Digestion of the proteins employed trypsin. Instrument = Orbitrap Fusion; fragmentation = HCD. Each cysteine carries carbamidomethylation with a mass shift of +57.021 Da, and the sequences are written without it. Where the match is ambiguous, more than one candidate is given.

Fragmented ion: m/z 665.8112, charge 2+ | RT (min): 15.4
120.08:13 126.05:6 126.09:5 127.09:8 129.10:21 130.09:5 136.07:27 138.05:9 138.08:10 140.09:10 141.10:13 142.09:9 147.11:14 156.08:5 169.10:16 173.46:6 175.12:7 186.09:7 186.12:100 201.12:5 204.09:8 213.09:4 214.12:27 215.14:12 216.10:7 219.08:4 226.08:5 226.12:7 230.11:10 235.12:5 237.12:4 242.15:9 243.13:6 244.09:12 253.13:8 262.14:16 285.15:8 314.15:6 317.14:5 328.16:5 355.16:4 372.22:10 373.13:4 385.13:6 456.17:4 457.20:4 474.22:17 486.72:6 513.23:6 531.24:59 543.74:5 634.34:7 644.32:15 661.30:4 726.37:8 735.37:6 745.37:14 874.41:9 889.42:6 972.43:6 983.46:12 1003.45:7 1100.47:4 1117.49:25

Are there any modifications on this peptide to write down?
Modifications to report: none.

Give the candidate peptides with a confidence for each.
NVNEETIGPDDK (0.99)

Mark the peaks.
ion	m/z
a2	186.12
y5	531.24
b2	214.12
y10	1117.49
y1-H2O	129.10
y4	474.22
y2	262.14
y6	644.32
y7	745.37
y1	147.11
TI internal	215.14
NE internal	244.09
y8	874.41
y9	1003.45
NE-CO internal	216.10
y5-H2O	513.23
GPDD internal	385.13
y6-NH3++	314.15
y1-NH3	130.09
b3	328.16
NE-H2O internal	226.08
y10-NH3	1100.47
NEE internal	373.13
b4	457.20
PD internal	213.09

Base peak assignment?
The ion observed at m/z 186.12 is a2. It represents the first 2 residues (NV), charge 1+, minus CO.